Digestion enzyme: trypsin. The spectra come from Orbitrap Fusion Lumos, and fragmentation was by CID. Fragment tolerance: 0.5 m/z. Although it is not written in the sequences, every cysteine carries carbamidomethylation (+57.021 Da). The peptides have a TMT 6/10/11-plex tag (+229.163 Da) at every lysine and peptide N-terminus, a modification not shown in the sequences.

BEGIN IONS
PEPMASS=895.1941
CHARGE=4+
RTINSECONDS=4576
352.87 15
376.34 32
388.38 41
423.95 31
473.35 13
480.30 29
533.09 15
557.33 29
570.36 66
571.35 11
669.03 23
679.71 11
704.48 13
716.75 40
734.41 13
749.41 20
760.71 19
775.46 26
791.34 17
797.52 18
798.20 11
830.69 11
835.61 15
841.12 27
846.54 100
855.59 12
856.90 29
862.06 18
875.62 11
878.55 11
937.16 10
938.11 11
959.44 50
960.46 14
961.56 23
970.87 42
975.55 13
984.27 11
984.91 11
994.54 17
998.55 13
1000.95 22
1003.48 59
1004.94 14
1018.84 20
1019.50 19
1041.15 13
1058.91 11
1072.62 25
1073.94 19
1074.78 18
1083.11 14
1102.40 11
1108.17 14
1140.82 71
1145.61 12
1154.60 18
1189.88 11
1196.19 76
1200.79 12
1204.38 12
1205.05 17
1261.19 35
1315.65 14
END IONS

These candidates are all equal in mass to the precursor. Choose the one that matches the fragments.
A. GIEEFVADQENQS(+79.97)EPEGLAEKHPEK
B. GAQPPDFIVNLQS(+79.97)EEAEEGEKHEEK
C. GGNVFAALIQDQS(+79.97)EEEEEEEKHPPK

C, namely GGNVFAALIQDQS(+79.97)EEEEEEEKHPPK. Matches (b and y ions) = 8 for A, 3 for B and 19 for C.

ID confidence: 99%
Matched peaks:
mz,ion
376.34,y1
388.38,b6 2+
423.95,b7 2+
473.35,y2
533.09,y5 2+
557.33,b4
570.36,y3
571.35,y3 isotope
704.48,b5
775.46,b6
846.54,b7
855.59,y10 2+
970.87,b22-H3PO4 3+
1003.48,b22 3+ or b23-H3PO4 3+
1041.15,y22 3+
1072.62,b9
1083.11,y14-H3PO4 2+
1140.82,y15-H3PO4 2+
1189.88,y15 2+
1200.79,b10
1261.19,y17-H3PO4 2+
1315.65,b11